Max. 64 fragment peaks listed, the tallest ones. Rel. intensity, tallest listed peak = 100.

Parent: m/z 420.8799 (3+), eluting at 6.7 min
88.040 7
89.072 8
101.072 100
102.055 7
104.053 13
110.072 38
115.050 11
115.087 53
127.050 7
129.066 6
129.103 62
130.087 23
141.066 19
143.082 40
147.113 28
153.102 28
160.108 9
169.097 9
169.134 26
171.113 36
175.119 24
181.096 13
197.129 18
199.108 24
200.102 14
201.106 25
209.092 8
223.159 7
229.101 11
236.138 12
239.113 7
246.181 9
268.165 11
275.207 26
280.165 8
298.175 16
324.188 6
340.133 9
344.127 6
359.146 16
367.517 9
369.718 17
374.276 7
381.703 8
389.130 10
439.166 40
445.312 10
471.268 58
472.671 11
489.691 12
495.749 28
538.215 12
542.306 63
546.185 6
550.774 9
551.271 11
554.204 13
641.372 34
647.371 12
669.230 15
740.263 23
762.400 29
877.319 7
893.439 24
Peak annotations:
- 147.113: y1
- 275.207: y2
- 374.276: y3
- 445.312: y4
- 223.159: y4(2+)
- 647.371: y6
- 324.188: y6(2+)
- 762.400: y7
- 381.703: y7(2+)
- 893.439: y8
- 495.749: y9(2+)
- 143.082: b2
- 129.103: y1-H2O
- 130.087: y1-NH3
- 550.774: y10-H2O(2+)
- 551.271: y10-NH3(2+)
- 115.087: a2
- 344.127: int(PMD)
- 389.130: int(DSDA)
- 546.185: int(PMDSD)
- 88.040: immonium D
- 101.072: immonium Q
- 104.053: immonium M
Leading candidate: AAQPMDSDAVKK
Confidence in the match: 0.99
Molecular formula: C52H89N15O19S; Calculated monoisotopic mass: 1259.6180 Da; Matched intensity: 41%; Cleavages seen: 9 of 11; Residues whose order the peaks leave open: S7-D8

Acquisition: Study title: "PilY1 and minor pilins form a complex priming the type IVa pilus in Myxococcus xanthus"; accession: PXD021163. The sample derives from Myxococcus xanthus DK 1622. Digestion protease: trypsin. Acquired on Q Exactive.